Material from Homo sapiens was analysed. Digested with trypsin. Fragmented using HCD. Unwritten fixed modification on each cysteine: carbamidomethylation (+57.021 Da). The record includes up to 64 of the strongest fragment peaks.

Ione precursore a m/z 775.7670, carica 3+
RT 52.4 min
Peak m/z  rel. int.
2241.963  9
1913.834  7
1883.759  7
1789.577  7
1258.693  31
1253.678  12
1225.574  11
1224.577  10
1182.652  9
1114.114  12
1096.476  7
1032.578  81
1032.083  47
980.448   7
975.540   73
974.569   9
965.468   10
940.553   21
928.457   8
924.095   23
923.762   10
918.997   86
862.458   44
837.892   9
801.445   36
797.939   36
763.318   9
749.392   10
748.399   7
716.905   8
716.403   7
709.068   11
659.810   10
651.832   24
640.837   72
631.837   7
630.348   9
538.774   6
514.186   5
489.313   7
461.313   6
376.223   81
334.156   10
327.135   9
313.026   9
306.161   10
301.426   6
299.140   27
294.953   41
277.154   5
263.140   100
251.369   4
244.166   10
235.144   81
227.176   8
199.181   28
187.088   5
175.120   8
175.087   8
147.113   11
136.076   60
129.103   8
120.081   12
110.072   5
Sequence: VYLILEYAPRGELYKELQK (strong)
Calculated mass: 2324.2780 Da
Explained intensity: 59%
Cleavages seen: 7 of 18
From protein: Aurora kinase C (AURKC, Q9UQB9)
Residues: 116-134
Organism: Homo sapiens
Observed mass: 2324.279 Da
Marked peaks: y1+ at 147.113, y12++ at 716.403, y13++ at 797.939, y14++ at 862.458, y15++ at 918.997, y16++ at 975.540, y17++ at 1032.083, b2+ at 263.140, b3+ at 376.223, b4+ at 489.313, y1-H2O+ at 129.103, y8-H2O+ at 1032.578, b11-NH3+ at 1258.693, a2+ at 235.144, a4+ at 461.313, int. LI-CO at 199.181, int. LI at 227.176, int. YL at 277.154, Y immonium at 136.076, y12++ M+1 at 716.905